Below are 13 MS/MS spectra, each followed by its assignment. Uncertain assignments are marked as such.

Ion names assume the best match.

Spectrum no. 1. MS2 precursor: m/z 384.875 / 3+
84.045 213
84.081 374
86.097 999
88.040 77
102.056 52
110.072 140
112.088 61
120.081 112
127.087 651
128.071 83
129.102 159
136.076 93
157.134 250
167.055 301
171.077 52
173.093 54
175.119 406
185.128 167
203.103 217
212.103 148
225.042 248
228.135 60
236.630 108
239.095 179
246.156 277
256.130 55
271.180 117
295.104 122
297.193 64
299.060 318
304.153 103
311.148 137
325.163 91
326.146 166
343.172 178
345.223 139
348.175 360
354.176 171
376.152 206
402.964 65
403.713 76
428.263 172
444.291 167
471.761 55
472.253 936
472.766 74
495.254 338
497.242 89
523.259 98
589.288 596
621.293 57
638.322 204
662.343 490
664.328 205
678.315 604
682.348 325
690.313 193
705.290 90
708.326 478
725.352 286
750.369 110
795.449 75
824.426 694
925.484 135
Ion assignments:
mz,ion
86.097,imm L/I
472.253,y4
175.119,y1
246.156,y2
157.134,a2
84.045,imm E-H2O
185.128,b2
326.146,internal PNN
236.630,y4^2
112.088,imm R-NH3
102.056,imm E
Possible sequences: {"LAPNNK(carb)PEAR": "very low"}

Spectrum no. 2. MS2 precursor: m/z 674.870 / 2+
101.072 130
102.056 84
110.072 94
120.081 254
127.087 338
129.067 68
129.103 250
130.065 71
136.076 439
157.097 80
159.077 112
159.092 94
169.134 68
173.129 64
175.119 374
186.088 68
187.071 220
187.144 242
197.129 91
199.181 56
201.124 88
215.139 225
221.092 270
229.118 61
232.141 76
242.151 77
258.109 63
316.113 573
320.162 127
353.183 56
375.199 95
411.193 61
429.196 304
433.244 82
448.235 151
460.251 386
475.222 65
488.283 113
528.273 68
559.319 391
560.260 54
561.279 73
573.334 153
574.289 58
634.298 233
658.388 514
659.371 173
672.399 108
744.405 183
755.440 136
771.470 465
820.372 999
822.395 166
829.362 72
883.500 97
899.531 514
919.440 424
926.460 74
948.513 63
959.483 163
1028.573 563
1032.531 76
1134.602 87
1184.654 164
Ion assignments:
mz,ion
1028.573,y9
658.388,y6
899.531,y8
771.470,y7
136.076,imm Y
559.319,y5
175.119,y1
221.092,b2
1184.654,y11
101.072,imm Q
320.162,b3
488.283,y4
375.199,y3
102.056,imm E
Possible sequences: {"YGVEQLVALAER via the M+1 peak": "very high"}
Modifications: none | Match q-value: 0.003 | Protein: Aerobic cobaltochelatase subunit CobN (cobN, Q9HZQ3) | Organism: Pseudomonas aeruginosa

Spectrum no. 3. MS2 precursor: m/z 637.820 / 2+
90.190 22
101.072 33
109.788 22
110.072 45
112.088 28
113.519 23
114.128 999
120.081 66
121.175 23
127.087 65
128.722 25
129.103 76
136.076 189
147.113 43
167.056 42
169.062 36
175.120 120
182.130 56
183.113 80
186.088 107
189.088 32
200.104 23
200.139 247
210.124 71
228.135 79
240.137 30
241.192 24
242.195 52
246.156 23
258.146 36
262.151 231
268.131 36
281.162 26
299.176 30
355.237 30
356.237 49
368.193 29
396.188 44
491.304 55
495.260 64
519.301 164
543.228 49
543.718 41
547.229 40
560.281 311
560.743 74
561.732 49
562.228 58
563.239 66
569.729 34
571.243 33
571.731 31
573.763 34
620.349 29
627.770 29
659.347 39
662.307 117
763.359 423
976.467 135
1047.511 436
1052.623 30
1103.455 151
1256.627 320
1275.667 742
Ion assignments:
mz,ion
1047.511,y9
763.359,y6
200.139,a2
262.151,y2
976.467,y8
175.120,y1
662.307,y5
228.135,b2
210.124,b2-H2O
563.239,y4
495.260,b5-NH3
396.188,b4-NH3
101.072,a1
299.176,b3
112.088,imm R-NH3
281.162,b3-H2O
Possible sequences: {"QVANVTVE(cam)DSR": "low", "QVANVTVED(cam)SR": "very low"}

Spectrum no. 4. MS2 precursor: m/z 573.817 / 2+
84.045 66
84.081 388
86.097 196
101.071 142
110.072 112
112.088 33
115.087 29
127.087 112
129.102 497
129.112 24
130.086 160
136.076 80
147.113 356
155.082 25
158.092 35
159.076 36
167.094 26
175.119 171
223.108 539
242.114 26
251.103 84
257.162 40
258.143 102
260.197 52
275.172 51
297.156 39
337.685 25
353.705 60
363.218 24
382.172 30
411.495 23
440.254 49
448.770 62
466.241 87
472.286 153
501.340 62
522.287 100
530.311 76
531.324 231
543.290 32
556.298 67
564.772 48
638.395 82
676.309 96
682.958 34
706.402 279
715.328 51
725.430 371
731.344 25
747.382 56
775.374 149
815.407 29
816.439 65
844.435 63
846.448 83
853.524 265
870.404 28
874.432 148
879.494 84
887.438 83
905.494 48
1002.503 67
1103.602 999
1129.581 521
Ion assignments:
mz,ion
223.108,a2
129.102,y1-H2O
84.081,imm K-NH3
725.430,y6
147.113,y1
86.097,imm L/I
130.086,y1-NH3
101.071,imm Q
110.072,imm H
466.241,internal SHQL
251.103,b2
887.438,b7
638.395,y5
136.076,imm Y
84.045,imm Q-NH3
501.340,y4
448.770,y7^2
260.197,y2
440.254,y7-NH3^2
870.404,b7-NH3
363.218,y6^2
Possible sequences: {"SYK(carb)SHQLIK": "high"}
Modifications: carbamylation on K3 | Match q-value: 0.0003 | Protein: Glutamine synthetase (glnA, Q9HU65) | Organism: Pseudomonas aeruginosa

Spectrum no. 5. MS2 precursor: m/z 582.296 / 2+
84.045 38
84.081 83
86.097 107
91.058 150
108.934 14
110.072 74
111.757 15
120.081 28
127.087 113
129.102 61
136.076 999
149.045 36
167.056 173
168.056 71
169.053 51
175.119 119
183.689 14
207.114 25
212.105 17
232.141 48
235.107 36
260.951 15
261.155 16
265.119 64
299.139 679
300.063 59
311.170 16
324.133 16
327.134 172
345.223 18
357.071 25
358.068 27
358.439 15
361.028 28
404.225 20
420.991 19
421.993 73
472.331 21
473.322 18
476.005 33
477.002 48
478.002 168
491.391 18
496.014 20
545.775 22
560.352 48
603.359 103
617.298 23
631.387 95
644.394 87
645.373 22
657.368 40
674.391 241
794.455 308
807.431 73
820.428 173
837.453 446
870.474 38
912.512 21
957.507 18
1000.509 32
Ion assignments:
mz,ion
136.076,imm Y
299.139,a2
837.453,y7
674.391,y6
820.428,y7-NH3
327.134,b2
175.119,y1
86.097,imm L/I
603.359,y5
232.141,y2
657.368,y6-NH3
235.107,internal YA
1000.509,y8
207.114,internal YA-CO
345.223,y3
Possible sequences: {"YYYASK(carb)LGR": "low"}

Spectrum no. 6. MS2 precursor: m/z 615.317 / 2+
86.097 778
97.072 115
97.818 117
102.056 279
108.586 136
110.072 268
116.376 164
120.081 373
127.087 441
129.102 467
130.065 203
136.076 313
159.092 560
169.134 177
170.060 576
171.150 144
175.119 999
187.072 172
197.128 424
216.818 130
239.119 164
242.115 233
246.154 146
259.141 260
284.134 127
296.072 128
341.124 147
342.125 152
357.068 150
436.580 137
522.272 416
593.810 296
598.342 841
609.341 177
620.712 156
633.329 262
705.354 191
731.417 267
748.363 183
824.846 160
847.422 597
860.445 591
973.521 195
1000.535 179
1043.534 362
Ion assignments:
mz,ion
175.119,y1
847.422,y7
159.092,imm W
522.272,y9^2
1043.534,y9
102.056,imm E
633.329,y5
259.141,y2-NH3
748.363,y6
284.134,b2
Possible sequences: {"WPVVDGK(carb)ETR": "moderate"}

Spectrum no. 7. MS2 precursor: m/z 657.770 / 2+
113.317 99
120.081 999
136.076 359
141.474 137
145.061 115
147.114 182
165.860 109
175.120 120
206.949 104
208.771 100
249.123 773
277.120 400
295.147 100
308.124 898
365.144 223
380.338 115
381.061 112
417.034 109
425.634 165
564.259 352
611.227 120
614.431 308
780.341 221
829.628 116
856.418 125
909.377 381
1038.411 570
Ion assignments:
mz,ion
120.081,imm F
249.123,a2
1038.411,y10
277.120,b2
909.377,y9
564.259,y6
780.341,y8
147.114,y1
Possible sequences: {"FEEETDGADSSK": "high"}
Modifications: none | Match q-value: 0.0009 | Protein: Type VI secretion system sheath protein TssC1 (tssC1, Q9I748) | Organism: Pseudomonas aeruginosa

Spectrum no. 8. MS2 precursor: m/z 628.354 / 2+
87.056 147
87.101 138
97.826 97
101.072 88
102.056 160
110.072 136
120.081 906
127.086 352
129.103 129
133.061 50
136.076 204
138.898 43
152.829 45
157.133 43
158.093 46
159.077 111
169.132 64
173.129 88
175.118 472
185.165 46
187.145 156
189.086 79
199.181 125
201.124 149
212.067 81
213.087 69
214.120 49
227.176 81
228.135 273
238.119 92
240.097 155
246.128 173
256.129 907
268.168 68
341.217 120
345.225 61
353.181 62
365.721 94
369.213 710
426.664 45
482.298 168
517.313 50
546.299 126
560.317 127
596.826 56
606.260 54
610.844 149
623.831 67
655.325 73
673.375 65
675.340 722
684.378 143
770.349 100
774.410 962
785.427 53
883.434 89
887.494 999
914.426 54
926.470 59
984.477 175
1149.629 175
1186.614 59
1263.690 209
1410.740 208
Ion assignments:
mz,ion
887.494,y8
774.410,y7
256.129,b2
675.340,y6
369.213,b3
175.118,y1
228.135,a2
482.298,b4
102.056,imm E
87.056,imm N
546.299,y5
199.181,internal LL-CO
341.217,a3
238.119,b2-H2O
101.072,imm Q
227.176,internal LL
158.093,y1-NH3
Possible sequences: {"(fo)-NLLLVEQSGVR": "high"}
Modifications: formylation on the N-terminus | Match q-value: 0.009 | Protein: Dihydroorotase-like protein (pyrC', Q51551) | Organism: Pseudomonas aeruginosa

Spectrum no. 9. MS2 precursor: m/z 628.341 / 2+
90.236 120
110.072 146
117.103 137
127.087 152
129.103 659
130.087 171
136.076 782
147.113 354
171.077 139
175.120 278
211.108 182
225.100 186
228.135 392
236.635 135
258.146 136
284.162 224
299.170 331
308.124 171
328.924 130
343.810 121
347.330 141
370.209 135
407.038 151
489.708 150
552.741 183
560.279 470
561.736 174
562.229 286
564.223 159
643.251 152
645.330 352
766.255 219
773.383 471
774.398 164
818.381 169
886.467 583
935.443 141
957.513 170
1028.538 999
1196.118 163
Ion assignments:
mz,ion
1028.538,y9
886.467,y7
773.383,y6
228.135,b2
645.330,y5
299.170,b3
175.120,y1
211.108,b2-NH3
957.513,y8
370.209,b4
Possible sequences: {"VQAAIQGE(cam)QVR": "moderate"}

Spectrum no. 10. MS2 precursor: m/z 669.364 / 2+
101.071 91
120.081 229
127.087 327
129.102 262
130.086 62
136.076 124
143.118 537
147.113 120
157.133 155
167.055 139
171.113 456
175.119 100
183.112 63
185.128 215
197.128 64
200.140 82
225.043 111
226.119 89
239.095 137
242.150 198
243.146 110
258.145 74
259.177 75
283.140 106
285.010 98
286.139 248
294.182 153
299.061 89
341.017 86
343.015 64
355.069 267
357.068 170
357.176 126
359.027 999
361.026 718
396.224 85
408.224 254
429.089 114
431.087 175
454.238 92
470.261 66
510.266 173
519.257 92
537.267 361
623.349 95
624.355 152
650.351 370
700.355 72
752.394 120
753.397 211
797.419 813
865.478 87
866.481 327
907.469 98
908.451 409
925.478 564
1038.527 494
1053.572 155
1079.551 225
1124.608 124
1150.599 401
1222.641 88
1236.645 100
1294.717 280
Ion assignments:
mz,ion
797.419,y6
925.478,y7
143.118,a2
171.113,b2
908.451,y7-NH3
1150.599,y9-NH3
650.351,y5
537.267,y4
129.102,y1-H2O
408.224,y3
120.081,imm F
1079.551,y8-NH3
185.128,internal LA
242.150,b3
157.133,internal LA-CO
294.182,y2
357.176,internal IEN
147.113,y1
243.146,internal AK(carb)
907.469,y7-H2O
519.257,y4-H2O
454.238,y7-H2O^2
101.071,imm Q
396.224,b4-NH3
130.086,y1-NH3
Possible sequences: {"GLAK(carb)QFIENFK": "high"}
Modifications: carbamylation on K4 | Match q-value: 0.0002 | Protein: Phosphoenolpyruvate carboxykinase (ATP) (pckA, Q9HTZ7) | Organism: Pseudomonas aeruginosa

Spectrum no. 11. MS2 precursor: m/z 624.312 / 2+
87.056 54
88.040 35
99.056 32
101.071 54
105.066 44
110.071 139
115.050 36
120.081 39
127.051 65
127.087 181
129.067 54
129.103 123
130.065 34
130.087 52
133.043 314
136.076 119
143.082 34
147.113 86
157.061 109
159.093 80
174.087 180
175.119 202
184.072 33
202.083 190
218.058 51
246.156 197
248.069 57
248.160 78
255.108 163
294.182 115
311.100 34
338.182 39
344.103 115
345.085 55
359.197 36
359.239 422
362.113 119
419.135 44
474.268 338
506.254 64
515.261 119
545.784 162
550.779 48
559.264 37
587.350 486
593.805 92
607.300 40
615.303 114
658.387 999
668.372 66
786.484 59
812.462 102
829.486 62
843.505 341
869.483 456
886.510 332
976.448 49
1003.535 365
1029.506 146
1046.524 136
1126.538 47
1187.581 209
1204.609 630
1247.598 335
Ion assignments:
mz,ion
658.387,y6
587.350,y5
869.483,y8-NH3
359.239,y3
474.268,y4
886.510,y8
133.043,imm C(cam)
175.119,y1
246.156,y2
202.083,b2
174.087,a2
1029.506,y9-NH3
515.261,y9-NH3^2
362.113,b3
294.182,y5^2
344.103,b3-H2O
615.303,parent-H2O^2
812.462,y7-NH3
829.486,y7
248.069,internal SC(cam)
345.085,b3-NH3
87.056,a1
218.058,internal C(cam)G
419.135,b4
88.040,imm D
184.072,b2-H2O
Possible sequences: {"NSC(cam)GK(carb)ALDIAR": "high"}
Modifications: carbamidomethylation on C3 and carbamylation on K5 | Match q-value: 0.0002

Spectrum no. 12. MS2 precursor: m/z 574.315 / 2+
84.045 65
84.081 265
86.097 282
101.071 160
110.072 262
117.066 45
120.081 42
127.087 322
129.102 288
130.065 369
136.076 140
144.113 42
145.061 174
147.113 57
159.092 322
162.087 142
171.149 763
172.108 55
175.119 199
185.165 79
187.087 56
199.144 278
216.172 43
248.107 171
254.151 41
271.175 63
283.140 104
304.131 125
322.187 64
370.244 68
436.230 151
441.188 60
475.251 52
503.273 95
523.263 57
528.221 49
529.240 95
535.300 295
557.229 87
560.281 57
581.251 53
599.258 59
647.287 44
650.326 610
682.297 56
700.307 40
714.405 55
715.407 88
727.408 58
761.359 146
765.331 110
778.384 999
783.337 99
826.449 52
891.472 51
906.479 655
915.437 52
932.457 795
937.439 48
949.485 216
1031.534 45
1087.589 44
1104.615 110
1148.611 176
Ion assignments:
mz,ion
778.384,y6
932.457,y7-NH3
171.149,a2
650.326,y5
535.300,y4
199.144,b2
949.485,y7
175.119,y1
101.071,imm Q
436.230,y3
761.359,y6-NH3
370.244,b3
84.045,imm Q-NH3
322.187,y2
271.175,internal VK(carb)
826.449,b7
1031.534,y8-NH3
120.081,imm F
Possible sequences: {"VVK(carb)QDVNFR": "high"}
Modifications: carbamylation on K3 | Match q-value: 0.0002 | Protein: Cyclic di-GMP-binding protein PA4395 (PA4395, Q9HW11) | Organism: Pseudomonas aeruginosa

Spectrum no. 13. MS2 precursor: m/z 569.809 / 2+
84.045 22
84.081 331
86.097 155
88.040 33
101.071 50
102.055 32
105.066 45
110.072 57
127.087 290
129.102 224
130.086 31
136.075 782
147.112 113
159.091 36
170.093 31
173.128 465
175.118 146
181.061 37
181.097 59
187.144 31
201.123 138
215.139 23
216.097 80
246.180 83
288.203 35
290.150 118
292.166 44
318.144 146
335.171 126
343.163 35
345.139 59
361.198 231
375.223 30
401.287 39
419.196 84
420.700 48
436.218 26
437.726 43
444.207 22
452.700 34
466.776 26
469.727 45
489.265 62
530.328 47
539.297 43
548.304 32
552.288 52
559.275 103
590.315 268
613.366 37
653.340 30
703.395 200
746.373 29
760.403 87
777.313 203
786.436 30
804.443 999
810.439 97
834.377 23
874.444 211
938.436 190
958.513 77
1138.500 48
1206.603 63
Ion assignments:
mz,ion
804.443,y7
136.075,imm Y
84.081,imm K-NH3
590.315,y5
129.102,y1-H2O
703.395,y6
86.097,imm L/I
318.144,b2-NH3
335.171,b2
147.112,y1
419.196,b3-NH3
246.180,y2
216.097,internal TN
958.513,y8-NH3
489.265,y4
345.139,internal TNE
343.163,internal NEV
102.055,imm E
187.144,internal TI-CO
130.086,y1-NH3
786.436,y7-H2O
375.223,y3
436.218,b3
215.139,internal TI
444.207,internal TNEV
84.045,imm E-H2O
Possible sequences: {"YK(carb)TITNEVK": "high"}
Modifications: carbamylation on K2 | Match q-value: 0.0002

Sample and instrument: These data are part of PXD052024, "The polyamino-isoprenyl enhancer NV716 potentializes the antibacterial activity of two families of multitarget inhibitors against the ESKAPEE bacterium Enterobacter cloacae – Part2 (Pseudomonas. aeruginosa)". The sample was taken from Pseudomonas aeruginosa BWHPSA046. Digestion was done with trypsin. The measurements were made on Q Exactive Plus. The peak lists were processed by MaxQuant, which moves fragments of known charge to their 1+ m/z.